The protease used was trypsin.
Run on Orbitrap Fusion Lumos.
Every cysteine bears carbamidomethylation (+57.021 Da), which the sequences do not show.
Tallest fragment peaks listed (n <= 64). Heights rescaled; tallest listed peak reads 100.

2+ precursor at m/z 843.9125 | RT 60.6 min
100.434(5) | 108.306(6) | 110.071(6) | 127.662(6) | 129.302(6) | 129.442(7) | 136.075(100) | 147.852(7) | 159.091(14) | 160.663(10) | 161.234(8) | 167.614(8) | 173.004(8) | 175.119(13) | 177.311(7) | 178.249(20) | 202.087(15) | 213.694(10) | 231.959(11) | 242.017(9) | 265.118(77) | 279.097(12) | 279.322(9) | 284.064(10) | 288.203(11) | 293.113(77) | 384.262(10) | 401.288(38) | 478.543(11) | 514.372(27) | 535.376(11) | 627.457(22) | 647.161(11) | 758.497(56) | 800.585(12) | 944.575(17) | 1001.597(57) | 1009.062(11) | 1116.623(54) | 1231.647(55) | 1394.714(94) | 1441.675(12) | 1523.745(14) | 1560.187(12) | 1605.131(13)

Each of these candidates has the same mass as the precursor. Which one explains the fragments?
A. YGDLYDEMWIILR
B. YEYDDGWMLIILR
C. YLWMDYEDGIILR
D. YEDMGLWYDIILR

B, peptide YEYDDGWMLIILR. Number of matched b and y ions: 5 for A, 13 for B, 5 for C and 7 for D.

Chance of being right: 0.99
Marked peaks: 136.075: imm Y | 159.091: imm W | 175.119: y1 | 265.118: a2 | 279.097: YD internal | 288.203: y2 | 293.113: b2 | 384.262: y3-NH3 | 401.288: y3 | 514.372: y4 | 627.457: y5 | 758.497: y6 | 944.575: y7 | 1001.597: y8 | 1116.623: y9 | 1231.647: y10 | 1394.714: y11 | 1523.745: y12